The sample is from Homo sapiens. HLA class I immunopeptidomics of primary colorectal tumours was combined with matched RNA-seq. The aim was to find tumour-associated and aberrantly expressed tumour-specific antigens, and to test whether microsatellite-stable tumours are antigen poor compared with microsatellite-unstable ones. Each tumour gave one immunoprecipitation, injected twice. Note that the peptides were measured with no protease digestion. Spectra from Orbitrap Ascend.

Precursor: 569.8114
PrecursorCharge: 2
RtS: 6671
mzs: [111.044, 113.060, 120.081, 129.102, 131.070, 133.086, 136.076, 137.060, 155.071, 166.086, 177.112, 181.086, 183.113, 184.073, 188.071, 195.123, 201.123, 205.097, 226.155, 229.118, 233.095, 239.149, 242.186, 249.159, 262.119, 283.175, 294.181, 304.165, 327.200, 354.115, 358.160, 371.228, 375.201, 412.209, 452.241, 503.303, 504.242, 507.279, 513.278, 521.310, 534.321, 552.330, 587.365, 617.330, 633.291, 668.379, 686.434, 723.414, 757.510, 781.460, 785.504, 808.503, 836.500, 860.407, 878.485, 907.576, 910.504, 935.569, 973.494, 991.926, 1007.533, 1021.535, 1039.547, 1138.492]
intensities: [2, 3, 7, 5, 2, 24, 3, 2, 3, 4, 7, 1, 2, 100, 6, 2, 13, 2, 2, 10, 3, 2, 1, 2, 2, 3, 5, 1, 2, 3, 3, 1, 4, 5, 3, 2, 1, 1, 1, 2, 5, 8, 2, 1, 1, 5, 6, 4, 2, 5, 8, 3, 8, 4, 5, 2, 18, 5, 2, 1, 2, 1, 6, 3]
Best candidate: VEEIFNLKF
Chance of being right: 99%
Chemical formula: C55H83N11O15
Monoisotopic mass: 1137.6070 Da
Precursor error: +1.1 ppm
Intensity explained: 24%
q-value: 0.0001
Protein: General transcription factor II-I (GTF2I, P78347)
Residues: 575-583
Order taken from the database: N6-L7
Assignments: 120.081 [Imm-F] | 166.086 [y1] | 201.123 [a2] | 229.118 [b2] | 294.181 [y2] | 358.160 [b3] | 375.201 [int(IFN)] | 504.242 [int(EIFN)] | 521.310 [y4] | 668.379 [y5] | 781.460 [y6] | 910.504 [y7] | 1021.535 [y8-H2O] | 1039.547 [y8]